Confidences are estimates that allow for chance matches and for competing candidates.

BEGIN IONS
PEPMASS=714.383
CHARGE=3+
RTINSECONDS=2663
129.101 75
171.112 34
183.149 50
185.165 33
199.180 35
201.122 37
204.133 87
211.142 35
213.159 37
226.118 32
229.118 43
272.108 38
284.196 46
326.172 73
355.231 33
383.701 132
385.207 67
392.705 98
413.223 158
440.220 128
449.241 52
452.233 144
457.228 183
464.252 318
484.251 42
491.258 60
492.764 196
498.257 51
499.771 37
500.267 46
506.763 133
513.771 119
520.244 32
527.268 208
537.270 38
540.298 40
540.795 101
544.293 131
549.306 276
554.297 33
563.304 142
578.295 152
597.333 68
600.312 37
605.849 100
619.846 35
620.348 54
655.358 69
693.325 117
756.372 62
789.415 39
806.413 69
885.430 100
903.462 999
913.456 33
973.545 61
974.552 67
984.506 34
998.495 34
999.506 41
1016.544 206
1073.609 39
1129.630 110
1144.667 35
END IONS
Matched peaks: y2 +GK (204.133) | y4 +PY (464.252) | y5 +N (578.295) | y6 +D (693.325) | y7 +L (806.413) | y8 +P (903.462) | y8++ (452.233) | y9 +L (1016.544) | y10 +L (1129.630) | b7++ (392.705) | b8 +E (913.456) | b8++ (457.228) | b9++ +V (506.763) | b10++ +L (563.304) | b11++ +L (619.846) | y1-H2O (129.101) | y9-H2O++ (499.771) | y9-NH3++ (500.267) | y11-H2O++ (605.849) | b4-H2O (413.223) | b5-H2O (527.268) | b6-H2O (655.358) | b7-H2O++ (383.701) | b10-H2O++ (554.297) | internal-GL (171.112) | internal-VL-CO (185.165) | internal-VL (213.159) | internal-EV (229.118) | internal-GLI (284.196) | internal-PLD (326.172) | internal-PLDNP (537.270)
Best match: M(+15.99)GLINKE(-18.01)EVLLPLDNPYGK - outside chance, 25%; M(+15.99)GLINKEE(-18.01)VLLPLDNPYGK - outside chance, 5%
Too few site-determining ions to place the modification firmly.

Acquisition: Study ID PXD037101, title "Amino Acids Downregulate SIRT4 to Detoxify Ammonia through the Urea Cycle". Sample origin: Mus musculus. Enzyme used for proteolysis: trypsin. Run on Orbitrap Fusion Lumos, fragmented with HCD.